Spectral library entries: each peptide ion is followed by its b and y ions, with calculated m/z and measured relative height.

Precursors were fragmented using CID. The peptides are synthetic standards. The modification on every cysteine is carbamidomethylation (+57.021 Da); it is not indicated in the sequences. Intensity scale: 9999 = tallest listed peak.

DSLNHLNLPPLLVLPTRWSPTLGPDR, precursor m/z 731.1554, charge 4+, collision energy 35
  378.2060 (200) <y7^2>
  387.1987 (100) <y3>
  421.7220 (200) <y8^2>
  444.2201 (500) <y4>
  454.2352 (200) <b8^2>
  461.5774 (100) <y12^3>
  502.7616 (500) <b9^2>
  551.2880 (500) <b10^2>
  557.3042 (100) <y5>
  607.8300 (1400) <b11^2>
  640.0352 (200) <y17^3>
  658.3519 (100) <y6>
  664.3721 (3200) <b12^2>
  672.3860 (9999) <y18^3>
  691.8624 (7797) <y12^2>
  694.0616 (300) <b18^3>
  710.0807 (300) <y19^3>
  713.9062 (3701) <b13^2>
  748.4044 (2800) <y13^2>
  755.4046 (500) <y7>
  770.4483 (2700) <b14^2>
  789.1057 (500) <b21^3>
  794.3792 (200) <b7>
  797.9387 (3300) <y14^2>
  818.9747 (200) <b15^2>
  826.8004 (100) <b22^3>
  845.8076 (300) <b23^3>
  854.4807 (1500) <y15^2>
  907.4632 (2800) <b8>
  911.0227 (300) <y16^2>
  959.5491 (2600) <y17^2>
  1008.0754 (700) <y18^2>
  1040.5887 (100) <b18^2>
  1084.1047 (500) <b19^2>
  1183.1550 (200) <b21^2>
  1214.6528 (100) <b11>

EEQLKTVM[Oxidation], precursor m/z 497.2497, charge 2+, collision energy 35
  166.0532 (9999) <y1>
  259.0925 (1522) <b2>
  265.1216 (2610) <y2>
  365.1925 (1739) <b6^2>
  366.1693 (6523) <y3>
  368.2071 (4565) <y6^2>
  387.1510 (1087) <b3>
  414.7267 (4565) <b7^2>
  432.7284 (1087) <y7^2>
  607.3484 (7392) <y5>
  628.3301 (217) <b5>
  729.3777 (435) <b6>
  735.4069 (4130) <y6>
  828.4462 (4348) <b7>

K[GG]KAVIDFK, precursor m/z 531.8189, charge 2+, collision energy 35
  294.1812 (7997) <y2>
  371.2401 (1000) <b2>
  409.2082 (600) <y3>
  410.7500 (100) <y7^2>
  442.2773 (300) <b3>
  458.7662 (100) <b7^2>
  522.2922 (1300) <y4>
  541.3456 (600) <b4>
  621.3607 (400) <y5>
  654.4297 (700) <b5>
  692.3978 (1600) <y6>
  769.4567 (9999) <b6>
  820.4927 (200) <y7>
  916.5251 (800) <b7>

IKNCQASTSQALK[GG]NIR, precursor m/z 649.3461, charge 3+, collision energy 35
  242.1863 (1000) <b2>
  258.6336 (167) <b4^2>
  288.2030 (1166) <y2>
  322.6629 (500) <b5^2>
  322.6956 (167) <y4^2>
  356.2292 (833) <b3>
  358.1814 (667) <b6^2>
  379.2376 (1999) <y5^2>
  402.2459 (5833) <y3>
  414.7561 (8331) <y6^2>
  452.2213 (833) <b8^2>
  478.7854 (1166) <y7^2>
  495.7373 (2500) <b9^2>
  516.2599 (1833) <b4>
  522.3015 (1833) <y8^2>
  559.7666 (2166) <b10^2>
  572.8253 (2500) <y9^2>
  595.2852 (2833) <b11^2>
  616.3413 (4166) <y10^2>
  644.3839 (3832) <y4>
  715.3556 (3665) <b6>
  715.8892 (4833) <y12^2>
  757.4679 (9999) <y5>
  772.8961 (3498) <b13^2>
  795.9045 (2333) <y13^2>
  802.3876 (3165) <b7>
  828.5050 (8665) <y6>
  829.9176 (4166) <b14^2>
  852.9260 (8665) <y14^2>
  886.4596 (5166) <b15^2>
  903.4353 (1666) <b8>
  916.9734 (1500) <y15^2>
  956.5636 (1833) <y7>
  990.4673 (1000) <b9>
  1043.5956 (1500) <y8>
  1118.5259 (3000) <b10>
  1144.6433 (500) <y9>
  1189.5630 (833) <b11>
  1231.6753 (833) <y10>
  1302.6471 (667) <b12>

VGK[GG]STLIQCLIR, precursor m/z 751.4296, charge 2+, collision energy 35
  288.2030 (1500) <y2>
  350.7030 (200) <b6^2>
  399.2350 (4699) <b3>
  401.2871 (900) <y3>
  407.2451 (100) <b7^2>
  458.2758 (500) <y7^2>
  471.2744 (200) <b8^2>
  486.2671 (1899) <b4>
  508.7997 (300) <y8^2>
  551.2897 (500) <b9^2>
  552.3157 (800) <y9^2>
  561.3177 (5200) <y4>
  587.3148 (2600) <b5>
  607.8317 (500) <b10^2>
  664.3738 (1899) <b11^2>
  673.3846 (6601) <y10^2>
  689.3763 (9999) <y5>
  700.3988 (4699) <b6>
  701.8954 (4499) <y11^2>
  802.4604 (8197) <y6>
  813.4828 (6401) <b7>
  915.5444 (3401) <y7>
  941.5414 (2600) <b8>
  1016.5921 (5898) <y8>
  1101.5721 (1000) <b9>
  1103.6241 (9398) <y9>
  1214.6561 (1200) <b10>
  1327.7402 (2600) <b11>
  1345.7621 (200) <y10>